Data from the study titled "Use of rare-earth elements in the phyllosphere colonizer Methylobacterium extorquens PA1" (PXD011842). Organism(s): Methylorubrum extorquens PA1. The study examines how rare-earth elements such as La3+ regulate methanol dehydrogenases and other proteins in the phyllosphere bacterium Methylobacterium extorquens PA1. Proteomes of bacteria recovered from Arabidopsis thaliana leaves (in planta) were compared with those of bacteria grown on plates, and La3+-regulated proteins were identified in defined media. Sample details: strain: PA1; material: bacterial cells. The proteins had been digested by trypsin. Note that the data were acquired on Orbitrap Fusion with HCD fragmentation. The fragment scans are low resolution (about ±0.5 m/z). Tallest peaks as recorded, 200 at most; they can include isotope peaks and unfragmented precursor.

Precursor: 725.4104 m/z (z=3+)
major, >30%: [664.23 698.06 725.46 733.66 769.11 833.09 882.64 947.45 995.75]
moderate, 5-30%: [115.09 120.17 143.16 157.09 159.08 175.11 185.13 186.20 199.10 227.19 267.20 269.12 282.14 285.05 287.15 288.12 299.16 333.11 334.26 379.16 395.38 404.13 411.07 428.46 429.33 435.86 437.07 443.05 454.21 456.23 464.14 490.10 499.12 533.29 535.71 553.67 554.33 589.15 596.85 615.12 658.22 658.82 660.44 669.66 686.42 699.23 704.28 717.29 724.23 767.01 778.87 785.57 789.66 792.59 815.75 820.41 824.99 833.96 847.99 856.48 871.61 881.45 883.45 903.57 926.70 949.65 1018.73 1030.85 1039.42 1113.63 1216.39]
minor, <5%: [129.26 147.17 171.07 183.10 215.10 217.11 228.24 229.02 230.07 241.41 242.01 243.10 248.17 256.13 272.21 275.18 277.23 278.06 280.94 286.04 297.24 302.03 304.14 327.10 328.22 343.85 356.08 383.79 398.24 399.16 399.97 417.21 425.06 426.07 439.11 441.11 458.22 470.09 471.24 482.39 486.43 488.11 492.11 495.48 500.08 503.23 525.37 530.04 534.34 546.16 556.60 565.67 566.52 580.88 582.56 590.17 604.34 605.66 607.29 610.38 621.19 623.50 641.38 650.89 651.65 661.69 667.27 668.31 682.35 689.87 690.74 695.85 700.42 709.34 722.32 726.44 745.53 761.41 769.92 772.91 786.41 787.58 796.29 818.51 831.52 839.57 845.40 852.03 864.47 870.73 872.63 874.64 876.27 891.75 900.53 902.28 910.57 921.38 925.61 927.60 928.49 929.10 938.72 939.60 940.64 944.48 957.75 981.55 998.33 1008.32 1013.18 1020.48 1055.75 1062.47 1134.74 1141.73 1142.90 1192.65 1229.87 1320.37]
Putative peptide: ALPEVQAAPRPLAAAEMAIVR [near certain, 99%]
PTMs: none
Molecular formula: C96H164N28O27S
Theoretical neutral mass: 2173.2041 Da
Error: +2.4 ppm
Protein match: DNA polymerase III subunit gamma/tau (dnaX, A0AAX3WK65)
Protein positions: 369-389
Taxon: Methylorubrum extorquens
Stretches of unproven order: A1-L2, P9-R10, P11-M17, A18-V20
Peak identities: y(19) 3+ at 664.23 | y(19) 2+ at 995.75 | y(17) 2+ at 882.64 | y(15) 2+ at 769.11 | y(16) 2+ at 833.09 | y(13) 2+ at 698.06 | y(14) 2+ at 733.66 | y(18) 2+ at 947.45 | a(2) or y(1)-H2O at 157.09 | b(13) 2+ or y(19)-H2O 3+ at 658.22 | y(1) at 175.11 | b(2) at 185.13 | b(3) at 282.14 | b(7) at 709.34 | y(11) at 1141.73 | y(4) at 458.22